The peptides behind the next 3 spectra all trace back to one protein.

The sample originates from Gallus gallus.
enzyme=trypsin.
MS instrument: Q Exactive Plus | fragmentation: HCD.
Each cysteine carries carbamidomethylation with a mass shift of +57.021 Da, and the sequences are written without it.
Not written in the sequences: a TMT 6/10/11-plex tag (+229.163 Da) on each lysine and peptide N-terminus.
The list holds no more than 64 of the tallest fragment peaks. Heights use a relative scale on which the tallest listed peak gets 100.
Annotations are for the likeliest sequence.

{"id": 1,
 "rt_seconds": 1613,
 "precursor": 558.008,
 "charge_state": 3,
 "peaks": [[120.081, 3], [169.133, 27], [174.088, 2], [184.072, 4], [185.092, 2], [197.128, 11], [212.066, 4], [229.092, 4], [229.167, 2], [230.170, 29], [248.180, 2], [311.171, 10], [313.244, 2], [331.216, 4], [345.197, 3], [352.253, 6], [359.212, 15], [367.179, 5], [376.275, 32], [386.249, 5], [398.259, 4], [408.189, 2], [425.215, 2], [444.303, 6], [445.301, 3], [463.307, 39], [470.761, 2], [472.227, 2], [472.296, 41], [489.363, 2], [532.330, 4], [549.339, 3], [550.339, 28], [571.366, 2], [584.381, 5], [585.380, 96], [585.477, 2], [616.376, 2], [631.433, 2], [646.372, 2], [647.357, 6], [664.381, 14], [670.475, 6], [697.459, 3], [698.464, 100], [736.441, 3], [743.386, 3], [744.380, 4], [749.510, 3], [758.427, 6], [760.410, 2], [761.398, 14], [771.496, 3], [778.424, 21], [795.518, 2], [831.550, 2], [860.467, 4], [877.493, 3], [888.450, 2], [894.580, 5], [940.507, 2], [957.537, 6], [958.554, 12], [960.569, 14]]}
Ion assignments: int. PV-CO = 169.133, int. PV = 197.128, int. NN = 229.092, intact tag = 230.170, int. PVN = 311.171, a(1) = 331.216, b(1) = 359.212, y(1) = 376.275, int. PVNN = 425.215, a(2) = 444.303, y(2)-H2O = 445.301, y(2) = 463.307, b(2) = 472.296, y(3)-H2O = 532.330, y(3) = 550.339, b(3) = 585.380, y(4)-H2O = 646.372, y(4)-NH3 = 647.357, y(4) = 664.381, b(4) = 698.464, y(5)-H2O = 760.410, y(5)-NH3 = 761.398, y(5) = 778.424, b(5) = 795.518, y(6)-NH3 = 860.467, y(6) = 877.493, b(6) = 894.580
Proposed peptide: ELLLPVNNSSK
Confidence in the match: secure, 99%

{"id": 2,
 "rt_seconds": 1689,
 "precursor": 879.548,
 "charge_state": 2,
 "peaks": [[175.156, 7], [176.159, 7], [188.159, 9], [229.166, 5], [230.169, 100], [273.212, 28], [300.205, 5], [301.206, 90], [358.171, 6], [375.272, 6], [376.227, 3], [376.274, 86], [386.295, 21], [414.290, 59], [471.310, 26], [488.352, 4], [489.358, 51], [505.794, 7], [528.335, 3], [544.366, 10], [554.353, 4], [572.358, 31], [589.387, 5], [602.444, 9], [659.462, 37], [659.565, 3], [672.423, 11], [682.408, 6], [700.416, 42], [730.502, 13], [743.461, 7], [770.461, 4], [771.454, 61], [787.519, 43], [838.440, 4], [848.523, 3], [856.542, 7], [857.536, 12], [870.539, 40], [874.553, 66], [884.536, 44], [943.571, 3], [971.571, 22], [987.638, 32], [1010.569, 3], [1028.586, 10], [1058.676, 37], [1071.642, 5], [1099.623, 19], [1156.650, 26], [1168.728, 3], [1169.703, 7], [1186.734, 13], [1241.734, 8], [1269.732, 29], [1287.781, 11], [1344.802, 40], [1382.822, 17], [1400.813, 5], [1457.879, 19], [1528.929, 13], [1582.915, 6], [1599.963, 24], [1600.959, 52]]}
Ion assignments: intact tag = 230.169, a(1) = 273.212, b(1) = 301.206, int. GTQA = 358.171, y(1) = 376.274, a(2) = 386.295, b(2) = 414.290, b(3) = 471.310, y(2) = 489.358, a(4) = 544.366, b(4)-H2O = 554.353, b(4) = 572.358, y(3) = 602.444, y(4) = 659.462, a(5) = 672.423, b(5)-H2O = 682.408, b(5) = 700.416, y(5) = 730.502, a(6) = 743.461, b(6) = 771.454, y(6) = 787.519, y(7)-H2O = 856.542, precursor-H2O++ = 870.539, y(7) = 874.553, b(7) = 884.536, a(8) = 943.571, b(8) = 971.571, y(8) = 987.638, b(9) = 1028.586, y(9) = 1058.676, b(10) = 1099.623, b(11) = 1156.650, y(10)-H2O = 1168.728, y(10)-NH3 = 1169.703, y(10) = 1186.734, a(12) = 1241.734, b(12) = 1269.732, y(11) = 1287.781, y(12) = 1344.802, b(13) = 1382.822, y(13) = 1457.879
Proposed peptide: AIGTQALSGAGILK
Confidence in the match: secure, 99%

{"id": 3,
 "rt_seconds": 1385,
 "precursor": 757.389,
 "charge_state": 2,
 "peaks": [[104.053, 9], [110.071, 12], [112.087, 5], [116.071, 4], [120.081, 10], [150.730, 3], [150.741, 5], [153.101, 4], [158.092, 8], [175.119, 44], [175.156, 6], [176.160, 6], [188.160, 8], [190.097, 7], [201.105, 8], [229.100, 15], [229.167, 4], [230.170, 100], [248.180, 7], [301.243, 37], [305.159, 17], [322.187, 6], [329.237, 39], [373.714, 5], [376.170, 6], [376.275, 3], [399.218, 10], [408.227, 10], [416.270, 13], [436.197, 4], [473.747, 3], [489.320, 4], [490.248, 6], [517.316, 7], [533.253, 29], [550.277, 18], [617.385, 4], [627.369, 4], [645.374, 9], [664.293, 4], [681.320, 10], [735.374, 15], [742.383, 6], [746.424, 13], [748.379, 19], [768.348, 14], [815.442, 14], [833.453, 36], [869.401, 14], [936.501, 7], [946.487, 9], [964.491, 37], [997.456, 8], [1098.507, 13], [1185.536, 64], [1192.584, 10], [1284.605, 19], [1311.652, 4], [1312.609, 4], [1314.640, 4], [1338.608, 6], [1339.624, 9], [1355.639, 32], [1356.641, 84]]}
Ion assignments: Imm-M = 104.053, Imm-R-NH3 = 112.087, Imm-F = 120.081, y(1)-NH3 = 158.092, y(1) = 175.119, int. MP-CO = 201.105, int. MP = 229.100, intact tag = 230.170, a(1) = 301.243, y(2)-NH3 = 305.159, y(2) = 322.187, b(1) = 329.237, y(6)-NH3++ = 376.170, b(2) = 416.270, y(3)-NH3 = 436.197, a(3) = 489.320, b(3) = 517.316, y(4)-NH3 = 533.253, y(4) = 550.277, b(4)-H2O = 627.369, b(4) = 645.374, y(5)-NH3 = 664.293, y(5) = 681.320, b(5) = 746.424, precursor-H2O++ = 748.379, y(6) = 768.348, b(6)-H2O = 815.442, b(6) = 833.453, y(7) = 869.401, a(7) = 936.501, b(7)-H2O = 946.487, b(7) = 964.491, y(8) = 997.456, y(9) = 1098.507, y(10) = 1185.536, b(9) = 1192.584
Proposed peptide: VSTQTSMPMFR
Confidence in the match: secure, 99%

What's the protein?
Sorting nexin-1 (SNX1, A0A1L1S0C5).

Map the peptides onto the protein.
ELLLPVNNSSK (54-64), VSTQTSMPMFR (159-169), AIGTQALSGAGILK (265-278).

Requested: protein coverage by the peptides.
7% coverage, from 36 of 514 residues.